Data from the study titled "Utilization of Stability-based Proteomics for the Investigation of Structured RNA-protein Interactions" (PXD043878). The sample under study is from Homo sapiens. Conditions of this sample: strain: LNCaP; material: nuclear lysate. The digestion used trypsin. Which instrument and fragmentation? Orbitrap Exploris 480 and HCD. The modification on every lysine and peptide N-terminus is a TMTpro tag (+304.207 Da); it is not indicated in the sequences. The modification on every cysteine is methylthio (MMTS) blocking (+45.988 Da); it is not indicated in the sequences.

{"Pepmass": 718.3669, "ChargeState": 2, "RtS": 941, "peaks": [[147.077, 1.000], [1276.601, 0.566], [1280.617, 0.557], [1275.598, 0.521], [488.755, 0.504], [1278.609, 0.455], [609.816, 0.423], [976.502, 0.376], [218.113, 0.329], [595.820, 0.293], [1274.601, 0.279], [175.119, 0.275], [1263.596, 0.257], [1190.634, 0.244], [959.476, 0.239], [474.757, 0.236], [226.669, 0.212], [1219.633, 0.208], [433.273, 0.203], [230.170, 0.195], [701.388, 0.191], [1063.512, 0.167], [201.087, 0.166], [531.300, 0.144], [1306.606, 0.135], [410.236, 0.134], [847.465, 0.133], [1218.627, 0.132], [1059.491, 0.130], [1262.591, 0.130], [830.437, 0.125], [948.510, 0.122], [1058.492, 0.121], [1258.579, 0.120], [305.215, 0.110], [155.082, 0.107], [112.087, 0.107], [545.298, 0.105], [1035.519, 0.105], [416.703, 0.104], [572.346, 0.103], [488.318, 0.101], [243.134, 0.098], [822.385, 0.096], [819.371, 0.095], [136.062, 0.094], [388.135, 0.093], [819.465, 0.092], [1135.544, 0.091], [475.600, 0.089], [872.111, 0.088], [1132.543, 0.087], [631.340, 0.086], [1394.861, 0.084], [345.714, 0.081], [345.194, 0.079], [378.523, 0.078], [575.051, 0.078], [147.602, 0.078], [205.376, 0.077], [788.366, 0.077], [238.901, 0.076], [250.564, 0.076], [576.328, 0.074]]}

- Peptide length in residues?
  Residue count: 9.

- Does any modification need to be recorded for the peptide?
  No, none to report.

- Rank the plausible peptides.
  {"QREEEIEAQ": "almost certain, 99%"}

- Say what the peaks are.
  * 112.087 = imm R-NH3
* 147.077 = y_1
* 201.087 = y_2-NH3
* 218.113 = y_2
* 305.215 = tag ion
* 388.135 = EEE internal
* 433.273 = b_1
* 488.755 = b_5++
* 545.298 = b_6++
* 572.346 = b_2-NH3
* 609.816 = b_7++
* 701.388 = b_3-NH3
* 819.465 = a_4
* 830.437 = b_4-NH3
* 847.465 = b_4
* 948.510 = a_5
* 959.476 = b_5-NH3
* 976.502 = b_5
* 1190.634 = a_7
* 1218.627 = b_7

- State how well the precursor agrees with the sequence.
  The expected m/z is 718.3710, making the error -5.8 ppm.